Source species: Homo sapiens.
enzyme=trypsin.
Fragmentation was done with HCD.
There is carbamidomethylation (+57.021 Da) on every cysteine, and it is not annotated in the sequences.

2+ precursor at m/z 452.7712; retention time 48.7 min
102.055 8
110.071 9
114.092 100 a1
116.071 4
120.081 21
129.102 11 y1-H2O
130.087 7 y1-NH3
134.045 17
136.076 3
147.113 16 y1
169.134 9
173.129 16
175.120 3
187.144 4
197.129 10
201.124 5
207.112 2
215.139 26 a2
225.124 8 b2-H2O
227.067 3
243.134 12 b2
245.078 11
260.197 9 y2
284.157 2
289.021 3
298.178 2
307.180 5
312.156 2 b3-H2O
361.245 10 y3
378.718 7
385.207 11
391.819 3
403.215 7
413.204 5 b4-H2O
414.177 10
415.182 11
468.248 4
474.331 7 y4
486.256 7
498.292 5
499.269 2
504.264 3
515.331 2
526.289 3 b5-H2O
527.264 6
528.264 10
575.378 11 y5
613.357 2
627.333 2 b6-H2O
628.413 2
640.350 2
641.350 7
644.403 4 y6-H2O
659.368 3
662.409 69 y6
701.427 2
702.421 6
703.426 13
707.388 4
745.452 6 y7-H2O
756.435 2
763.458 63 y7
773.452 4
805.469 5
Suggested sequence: (+42.01)-VTSTLTIK
Estimated probability: 99%
Chemical formula: C40H73N9O14; Error: +0.2 ppm; Explained intensity: 57%; Backbone bonds with an ion: 7 of 7; Measured neutral mass: 903.528 Da